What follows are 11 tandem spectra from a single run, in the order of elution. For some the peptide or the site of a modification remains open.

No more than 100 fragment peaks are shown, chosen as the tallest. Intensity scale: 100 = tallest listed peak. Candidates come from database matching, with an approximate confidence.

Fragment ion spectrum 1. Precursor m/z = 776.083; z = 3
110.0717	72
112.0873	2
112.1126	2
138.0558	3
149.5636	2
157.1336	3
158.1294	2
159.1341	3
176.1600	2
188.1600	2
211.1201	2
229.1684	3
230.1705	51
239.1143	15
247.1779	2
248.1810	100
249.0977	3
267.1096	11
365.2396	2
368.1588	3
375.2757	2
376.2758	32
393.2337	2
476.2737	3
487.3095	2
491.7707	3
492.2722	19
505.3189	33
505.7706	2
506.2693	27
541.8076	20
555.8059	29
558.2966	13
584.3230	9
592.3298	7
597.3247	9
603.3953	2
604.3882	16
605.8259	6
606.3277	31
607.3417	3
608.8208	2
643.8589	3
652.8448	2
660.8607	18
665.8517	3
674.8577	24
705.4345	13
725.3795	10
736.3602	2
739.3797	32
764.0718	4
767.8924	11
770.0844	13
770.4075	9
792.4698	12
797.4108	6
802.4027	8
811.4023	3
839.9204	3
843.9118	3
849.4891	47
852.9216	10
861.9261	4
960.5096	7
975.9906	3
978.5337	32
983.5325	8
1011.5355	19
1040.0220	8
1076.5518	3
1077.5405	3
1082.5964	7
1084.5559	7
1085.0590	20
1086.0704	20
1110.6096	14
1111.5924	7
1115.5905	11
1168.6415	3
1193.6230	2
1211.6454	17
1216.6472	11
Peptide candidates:
* (+229.16)-SRFTC(+57.02)QVTHEGSTVEK(+229.16) picked at isotope +2 | fairly confident, 90%
Modifications: a TMT 6/10/11-plex tag on the N-terminus, carbamidomethylation on C5 and a TMT 6/10/11-plex tag on K16; Molecular formula: C93[13C]8H164N26[15N]2O32S; Intensity explained: 37%
Annotated peaks:
- 110.0717: H immonium
- 112.0873: R-NH3 immonium
- 230.1705: whole tag
- 368.1588: internal THE
- 376.2758: y1
- 487.3095: y2-H2O
- 505.3189: y2
- 558.2966: y8++
- 604.3882: y3
- 608.8208: y9++
- 705.4345: y4
- 792.4698: y5
- 802.4027: y12++
- 849.4891: y6
- 852.9216: y13++
- 978.5337: y7
- 1115.5905: y8
- 1216.6472: y9

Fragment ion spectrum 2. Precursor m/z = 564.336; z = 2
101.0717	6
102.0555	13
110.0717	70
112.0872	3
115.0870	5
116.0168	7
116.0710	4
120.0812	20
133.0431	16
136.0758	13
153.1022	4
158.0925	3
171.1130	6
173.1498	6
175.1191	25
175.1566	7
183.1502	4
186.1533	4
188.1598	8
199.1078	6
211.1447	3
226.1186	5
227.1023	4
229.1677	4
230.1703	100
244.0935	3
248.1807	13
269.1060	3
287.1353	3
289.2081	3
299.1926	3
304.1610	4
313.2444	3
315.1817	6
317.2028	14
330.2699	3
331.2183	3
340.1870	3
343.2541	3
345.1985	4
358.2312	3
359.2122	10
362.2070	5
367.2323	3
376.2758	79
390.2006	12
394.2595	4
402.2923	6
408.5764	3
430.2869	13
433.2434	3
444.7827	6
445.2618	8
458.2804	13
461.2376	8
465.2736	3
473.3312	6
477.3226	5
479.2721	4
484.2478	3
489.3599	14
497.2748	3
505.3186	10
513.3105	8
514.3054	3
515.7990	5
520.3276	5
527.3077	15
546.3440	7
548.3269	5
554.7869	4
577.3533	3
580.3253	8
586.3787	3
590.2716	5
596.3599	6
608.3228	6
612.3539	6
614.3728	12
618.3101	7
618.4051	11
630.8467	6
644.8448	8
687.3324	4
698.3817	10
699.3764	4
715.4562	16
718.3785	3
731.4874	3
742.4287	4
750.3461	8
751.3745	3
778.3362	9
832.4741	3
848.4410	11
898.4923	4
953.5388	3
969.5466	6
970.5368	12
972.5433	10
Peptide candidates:
* (+229.16)-SLPSPIER | tentative, 40%
Annotated peaks:
- 102.0555: E immonium
- 112.0872: R-NH3 immonium
- 158.0925: y1-NH3
- 175.1191: y1
- 230.1703: whole tag
- 287.1353: y2-NH3
- 289.2081: a1
- 304.1610: y2
- 317.2028: b1
- 402.2923: a2
- 430.2869: b2
- 497.2748: y4-NH3
- 514.3054: y4
- 586.3787: a4
- 596.3599: b4-H2O
- 614.3728: b4
- 698.3817: y6
- 953.5388: b7

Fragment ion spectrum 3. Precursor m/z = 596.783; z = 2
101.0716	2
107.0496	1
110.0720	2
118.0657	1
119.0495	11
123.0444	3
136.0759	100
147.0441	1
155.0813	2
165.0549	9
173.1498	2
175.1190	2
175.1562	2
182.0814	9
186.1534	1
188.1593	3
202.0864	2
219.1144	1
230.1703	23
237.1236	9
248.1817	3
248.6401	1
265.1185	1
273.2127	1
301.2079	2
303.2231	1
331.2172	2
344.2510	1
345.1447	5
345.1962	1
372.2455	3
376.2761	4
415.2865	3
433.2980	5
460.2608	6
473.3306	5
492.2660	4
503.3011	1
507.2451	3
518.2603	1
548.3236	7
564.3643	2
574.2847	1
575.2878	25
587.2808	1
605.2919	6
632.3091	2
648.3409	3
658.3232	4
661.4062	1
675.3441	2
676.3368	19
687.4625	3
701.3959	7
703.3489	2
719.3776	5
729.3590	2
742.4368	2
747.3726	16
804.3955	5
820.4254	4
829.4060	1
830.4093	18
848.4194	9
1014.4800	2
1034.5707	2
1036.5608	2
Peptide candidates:
* (+229.16)-TEDTATYY | confident, 99%
Modifications: a TMT 6/10/11-plex tag on the N-terminus; Molecular formula: C50[13C]4H78N9[15N]O20; Intensity explained: 66%
Annotated peaks:
- 136.0759: Y immonium
- 182.0814: y1
- 230.1703: whole tag
- 237.1236: internal TY-CO
- 265.1185: internal TY
- 303.2231: a1
- 331.2172: b1
- 345.1447: y2
- 460.2608: b2
- 575.2878: b3
- 648.3409: a4
- 658.3232: b4-H2O
- 676.3368: b4
- 719.3776: a5
- 729.3590: b5-H2O
- 747.3726: b5
- 820.4254: a6
- 830.4093: b6-H2O
- 848.4194: b6

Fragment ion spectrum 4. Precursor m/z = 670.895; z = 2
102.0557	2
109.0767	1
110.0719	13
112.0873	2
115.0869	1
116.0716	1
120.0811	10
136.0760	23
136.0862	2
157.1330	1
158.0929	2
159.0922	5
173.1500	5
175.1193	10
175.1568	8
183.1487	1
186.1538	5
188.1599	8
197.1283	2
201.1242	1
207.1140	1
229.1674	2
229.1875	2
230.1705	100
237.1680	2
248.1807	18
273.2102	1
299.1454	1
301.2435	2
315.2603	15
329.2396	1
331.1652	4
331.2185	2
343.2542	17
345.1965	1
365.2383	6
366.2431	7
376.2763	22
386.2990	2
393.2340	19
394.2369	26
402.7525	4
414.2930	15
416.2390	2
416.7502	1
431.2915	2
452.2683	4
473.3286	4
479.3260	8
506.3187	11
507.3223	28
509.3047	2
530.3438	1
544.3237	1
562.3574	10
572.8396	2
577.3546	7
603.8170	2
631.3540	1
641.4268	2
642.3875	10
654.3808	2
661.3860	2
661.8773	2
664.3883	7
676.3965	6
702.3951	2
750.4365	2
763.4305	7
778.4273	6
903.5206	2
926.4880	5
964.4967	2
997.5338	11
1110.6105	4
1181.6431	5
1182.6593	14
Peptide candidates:
* (+229.16)-LAYSNWK(+229.16) picked at isotope +1 | confident, 99%
Modifications: a TMT 6/10/11-plex tag on the N-terminus and a TMT 6/10/11-plex tag on K7; Molecular formula: C58[13C]8H100N12[15N]2O15; Intensity explained: 48%
Annotated peaks:
- 136.0760: Y immonium
- 159.0922: W immonium
- 230.1705: whole tag
- 315.2603: a1
- 343.2542: b1
- 376.2763: y1
- 386.2990: a2
- 414.2930: b2
- 562.3574: y2
- 577.3546: b3
- 661.3860: prec-H2O++
- 661.8773: prec-NH3++
- 664.3883: b4
- 676.3965: y3
- 750.4365: a5
- 763.4305: y4
- 778.4273: b5
- 926.4880: y5
- 964.4967: b6
- 997.5338: y6

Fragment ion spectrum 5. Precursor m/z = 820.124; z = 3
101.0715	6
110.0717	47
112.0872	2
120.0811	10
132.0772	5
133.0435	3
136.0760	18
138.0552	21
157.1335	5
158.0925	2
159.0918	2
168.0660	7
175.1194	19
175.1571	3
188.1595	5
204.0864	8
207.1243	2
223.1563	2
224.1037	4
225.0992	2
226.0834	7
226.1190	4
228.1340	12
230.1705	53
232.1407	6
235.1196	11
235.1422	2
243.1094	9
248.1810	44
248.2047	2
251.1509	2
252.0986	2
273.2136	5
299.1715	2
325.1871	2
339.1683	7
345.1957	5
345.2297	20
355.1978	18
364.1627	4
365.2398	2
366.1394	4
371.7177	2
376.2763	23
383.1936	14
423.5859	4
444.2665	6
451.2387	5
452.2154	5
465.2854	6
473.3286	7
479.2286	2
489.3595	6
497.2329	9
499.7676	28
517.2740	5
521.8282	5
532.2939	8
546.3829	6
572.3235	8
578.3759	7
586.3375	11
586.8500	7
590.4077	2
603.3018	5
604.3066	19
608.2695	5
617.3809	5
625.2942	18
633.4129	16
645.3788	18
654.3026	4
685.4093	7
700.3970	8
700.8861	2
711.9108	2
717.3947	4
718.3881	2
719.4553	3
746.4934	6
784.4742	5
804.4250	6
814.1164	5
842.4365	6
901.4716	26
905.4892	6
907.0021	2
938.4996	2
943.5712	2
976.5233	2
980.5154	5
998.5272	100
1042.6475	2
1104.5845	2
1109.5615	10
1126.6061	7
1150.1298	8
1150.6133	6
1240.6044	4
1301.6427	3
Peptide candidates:
* (+229.16)-ASGSLPYAQNLQDHLSGLK(+229.16) picked at isotope +1 | confident, 98%
Modifications: a TMT 6/10/11-plex tag on the N-terminus and a TMT 6/10/11-plex tag on K19; Molecular formula: C103[13C]8H179N27[15N]2O33; Intensity explained: 39%
Annotated peaks:
- 101.0715: Q immonium
- 110.0717: H immonium
- 136.0760: Y immonium
- 230.1705: whole tag
- 273.2136: a1
- 355.1978: internal GSLP
- 365.2398: y5-NH3++
- 376.2763: y1
- 489.3595: y2
- 532.2939: b4
- 546.3829: y3
- 617.3809: a5
- 633.4129: y4
- 645.3788: b5
- 746.4934: y5
- 814.1164: prec-NH3+++
- 905.4892: b7
- 907.0021: y14++
- 976.5233: b8
- 998.5272: y16-NH3++
- 1104.5845: b9

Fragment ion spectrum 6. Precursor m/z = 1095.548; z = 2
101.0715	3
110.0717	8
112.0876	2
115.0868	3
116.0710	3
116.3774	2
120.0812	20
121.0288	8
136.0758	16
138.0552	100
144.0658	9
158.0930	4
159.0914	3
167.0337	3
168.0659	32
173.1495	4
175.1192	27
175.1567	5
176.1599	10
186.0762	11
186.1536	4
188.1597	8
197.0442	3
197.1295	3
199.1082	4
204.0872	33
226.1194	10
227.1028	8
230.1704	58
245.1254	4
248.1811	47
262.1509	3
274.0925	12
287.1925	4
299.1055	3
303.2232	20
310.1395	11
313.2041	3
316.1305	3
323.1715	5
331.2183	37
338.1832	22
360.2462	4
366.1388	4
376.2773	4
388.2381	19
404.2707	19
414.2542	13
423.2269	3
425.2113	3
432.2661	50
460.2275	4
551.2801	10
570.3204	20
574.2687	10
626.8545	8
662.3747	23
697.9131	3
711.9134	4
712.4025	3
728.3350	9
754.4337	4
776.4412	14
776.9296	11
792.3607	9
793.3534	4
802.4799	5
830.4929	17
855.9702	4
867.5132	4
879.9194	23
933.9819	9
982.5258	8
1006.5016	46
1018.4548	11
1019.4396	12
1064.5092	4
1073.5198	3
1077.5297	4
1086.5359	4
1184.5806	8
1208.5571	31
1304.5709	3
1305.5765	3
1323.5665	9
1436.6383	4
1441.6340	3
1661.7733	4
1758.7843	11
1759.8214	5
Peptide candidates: unidentified

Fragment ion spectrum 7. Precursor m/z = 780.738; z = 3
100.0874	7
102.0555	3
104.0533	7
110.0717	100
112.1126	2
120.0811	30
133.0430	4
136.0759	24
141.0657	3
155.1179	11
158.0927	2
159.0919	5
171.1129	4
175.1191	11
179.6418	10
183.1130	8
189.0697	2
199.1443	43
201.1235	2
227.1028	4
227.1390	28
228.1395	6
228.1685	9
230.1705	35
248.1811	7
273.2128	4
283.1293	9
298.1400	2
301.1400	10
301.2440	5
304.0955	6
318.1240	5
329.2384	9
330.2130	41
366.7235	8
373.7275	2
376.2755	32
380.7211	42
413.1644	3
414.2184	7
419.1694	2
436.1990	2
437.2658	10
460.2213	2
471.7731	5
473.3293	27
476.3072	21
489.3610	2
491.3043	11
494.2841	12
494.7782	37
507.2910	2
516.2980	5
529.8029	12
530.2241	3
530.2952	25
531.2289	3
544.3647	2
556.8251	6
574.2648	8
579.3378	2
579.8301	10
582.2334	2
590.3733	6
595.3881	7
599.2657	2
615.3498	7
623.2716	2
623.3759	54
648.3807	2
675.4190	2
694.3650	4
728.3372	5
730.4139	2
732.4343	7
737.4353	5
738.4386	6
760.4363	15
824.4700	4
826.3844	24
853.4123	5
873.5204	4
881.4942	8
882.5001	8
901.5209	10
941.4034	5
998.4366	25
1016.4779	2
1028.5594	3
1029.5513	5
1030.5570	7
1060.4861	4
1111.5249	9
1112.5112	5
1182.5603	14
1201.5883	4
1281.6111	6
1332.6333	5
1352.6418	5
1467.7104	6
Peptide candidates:
* (+229.16)-VFFHLN(+0.98)AVALGDGGLYTC(+57.02)R | confident, 99%
Modifications: a TMT 6/10/11-plex tag on the N-terminus, deamidation on N6 and carbamidomethylation on C18; Molecular formula: C104[13C]4H163N26[15N]O29S; Intensity explained: 53%
Annotated peaks:
- 110.0717: H immonium
- 120.0811: F immonium
- 133.0430: C(cam) immonium
- 136.0759: Y immonium
- 158.0927: y1-NH3
- 171.1129: internal AV
- 175.1191: y1
- 230.1705: whole tag
- 301.2440: a1
- 318.1240: y2-NH3
- 329.2384: b1
- 380.7211: b4++
- 419.1694: y3-NH3
- 436.1990: y3
- 437.2658: b5++
- 476.3072: b2
- 494.7782: b6++
- 530.2952: b7++
- 579.8301: b8++
- 582.2334: y4-NH3
- 595.3881: a3
- 599.2657: y4
- 615.3498: b9++
- 623.3759: b3
- 760.4363: b4
- 826.3844: y7
- 873.5204: b5
- 941.4034: y8
- 998.4366: y9
- 1111.5249: y10
- 1182.5603: y11
- 1281.6111: y12
- 1467.7104: y14

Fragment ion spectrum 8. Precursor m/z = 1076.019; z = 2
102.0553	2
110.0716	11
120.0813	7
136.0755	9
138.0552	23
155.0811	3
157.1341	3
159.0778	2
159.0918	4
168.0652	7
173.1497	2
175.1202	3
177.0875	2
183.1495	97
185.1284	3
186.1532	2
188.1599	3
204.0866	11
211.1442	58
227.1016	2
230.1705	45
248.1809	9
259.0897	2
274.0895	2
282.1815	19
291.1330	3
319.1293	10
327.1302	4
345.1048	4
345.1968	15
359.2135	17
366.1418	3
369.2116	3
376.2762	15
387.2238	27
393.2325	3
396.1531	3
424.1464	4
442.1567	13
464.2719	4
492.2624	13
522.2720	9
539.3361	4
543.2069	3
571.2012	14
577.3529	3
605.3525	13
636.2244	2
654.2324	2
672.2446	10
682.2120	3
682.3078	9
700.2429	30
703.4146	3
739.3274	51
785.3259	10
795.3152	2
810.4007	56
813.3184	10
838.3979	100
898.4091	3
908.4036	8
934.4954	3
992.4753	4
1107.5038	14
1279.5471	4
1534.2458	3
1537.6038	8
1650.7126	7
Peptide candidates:
* (+229.16)-EYC(+57.02)GVPGN(+0.98)GDEELLPIAS picked at isotope +1 | leaning, 70%
Annotated peaks:
- 102.0553: E immonium
- 136.0755: Y immonium
- 159.0778: y2-H2O
- 177.0875: y2
- 230.1705: whole tag
- 282.1815: internal PIA
- 327.1302: internal PGN(+0.98)G
- 345.1048: internal GN(+0.98)GD
- 359.2135: b1
- 369.2116: y4-H2O
- 387.2238: y4
- 442.1567: internal PGN(+0.98)GD
- 522.2720: b2
- 571.2012: internal PGN(+0.98)GDE
- 682.3078: b3
- 739.3274: b4
- 810.4007: a5
- 838.3979: b5
- 992.4753: b7
- 1107.5038: b8
- 1279.5471: b10
- 1650.7126: b13

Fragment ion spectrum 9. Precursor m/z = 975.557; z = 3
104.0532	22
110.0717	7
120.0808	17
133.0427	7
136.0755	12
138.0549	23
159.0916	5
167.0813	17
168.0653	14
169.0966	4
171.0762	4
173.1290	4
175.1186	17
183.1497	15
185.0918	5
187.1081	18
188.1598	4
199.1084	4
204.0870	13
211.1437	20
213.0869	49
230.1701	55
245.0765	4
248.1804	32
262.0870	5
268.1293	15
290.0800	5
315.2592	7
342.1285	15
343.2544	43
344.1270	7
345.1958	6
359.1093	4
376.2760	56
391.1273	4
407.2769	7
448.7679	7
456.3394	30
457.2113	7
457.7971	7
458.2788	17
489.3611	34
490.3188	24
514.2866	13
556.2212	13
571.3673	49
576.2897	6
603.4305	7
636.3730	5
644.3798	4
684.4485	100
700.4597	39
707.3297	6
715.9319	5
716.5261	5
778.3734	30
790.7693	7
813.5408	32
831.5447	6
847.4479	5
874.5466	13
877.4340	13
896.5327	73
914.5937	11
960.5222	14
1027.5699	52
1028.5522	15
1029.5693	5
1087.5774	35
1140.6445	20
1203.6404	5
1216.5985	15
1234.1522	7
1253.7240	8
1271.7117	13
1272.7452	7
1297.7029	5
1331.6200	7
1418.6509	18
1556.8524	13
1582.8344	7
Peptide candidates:
* (+229.16)-DLLLPDMLLAPSTPDEVDLRIK(+229.16) picked at isotope +2 | fairly confident, 90%
Modifications: a TMT 6/10/11-plex tag on the N-terminus and a TMT 6/10/11-plex tag on K22; Molecular formula: C126[13C]8H226N28[15N]2O39S; Intensity explained: 39%
Annotated peaks:
- 104.0532: M immonium
- 230.1701: whole tag
- 342.1285: internal PDE
- 344.1270: internal PDM
- 345.1958: b1
- 376.2760: y1
- 457.2113: internal LPDM
- 458.2788: b2
- 489.3611: y2
- 556.2212: internal PDEVD
- 571.3673: b3
- 684.4485: b4
- 896.5327: b6
- 1027.5699: b7
- 1140.6445: b8
- 1253.7240: b9

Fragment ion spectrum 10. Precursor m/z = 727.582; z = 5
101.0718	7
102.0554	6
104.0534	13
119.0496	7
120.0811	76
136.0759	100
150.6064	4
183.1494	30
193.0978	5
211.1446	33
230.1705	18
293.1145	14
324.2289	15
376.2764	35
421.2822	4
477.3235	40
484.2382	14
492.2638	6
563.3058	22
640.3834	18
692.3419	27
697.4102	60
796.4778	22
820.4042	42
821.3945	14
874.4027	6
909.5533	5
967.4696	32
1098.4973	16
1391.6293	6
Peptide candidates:
* (+229.16)-DFAEQFM(+15.99)YEYSINYGQAPLPLLVGYTK(+229.16) picked at isotope +2 | tentative, 40%
* (+229.16)-DFAEQFMYEYSINYGQAP(+15.99)LPLLVGYTK(+229.16) picked at isotope +2 | doubtful, 25%
* (+229.16)-DFAEQFMYEYSINYGQAPLP(+15.99)LLVGYTK(+229.16) picked at isotope +2 | doubtful, 25%
Annotated peaks (best match):
- 101.0718: Q immonium
- 102.0554: E immonium
- 104.0534: M immonium
- 120.0811: F immonium
- 136.0759: Y immonium
- 183.1494: internal PL-CO
- 211.1446: internal PL
- 230.1705: whole tag
- 293.1145: internal YE
- 324.2289: internal LPL
- 376.2764: y1
- 421.2822: internal PLPL
- 477.3235: y2
- 492.2638: b2
- 563.3058: b3
- 640.3834: y3
- 692.3419: b4
- 697.4102: y4
- 796.4778: y5
- 820.4042: b5
- 909.5533: y6
- 967.4696: b6

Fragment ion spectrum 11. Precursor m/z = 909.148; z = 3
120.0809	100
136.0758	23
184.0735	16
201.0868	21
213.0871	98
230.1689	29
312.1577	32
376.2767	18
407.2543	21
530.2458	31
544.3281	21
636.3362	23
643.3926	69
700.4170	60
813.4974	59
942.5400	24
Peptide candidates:
* (+229.16)-NSLVGIEGANSIFSGFLLFPDVEA | fairly confident, 90%
Modifications: a TMT 6/10/11-plex tag on the N-terminus; Molecular formula: C123[13C]4H194N27[15N]O38; Intensity explained: 79%
Annotated peaks:
- 120.0809: F immonium
- 201.0868: y2-H2O
- 213.0871: internal PD
- 230.1689: whole tag
- 530.2458: y5
- 544.3281: b3
- 643.3926: b4
- 700.4170: b5
- 813.4974: b6
- 942.5400: b7

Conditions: Material from Felis catus was analysed. The study looks for serum protein biomarkers of feline primary cardiomyopathy with congestive heart failure. Serum from cats with cardiomyopathy and congestive heart failure, cats with asymptomatic cardiomyopathy and healthy cats was compared by TMT-based quantitative proteomics. Each run is a TMT sixplex pool of five samples plus a pooled internal standard. Sample details: material: serum. Proteins were subjected to digestion with trypsin. Which instrument? Q Exactive.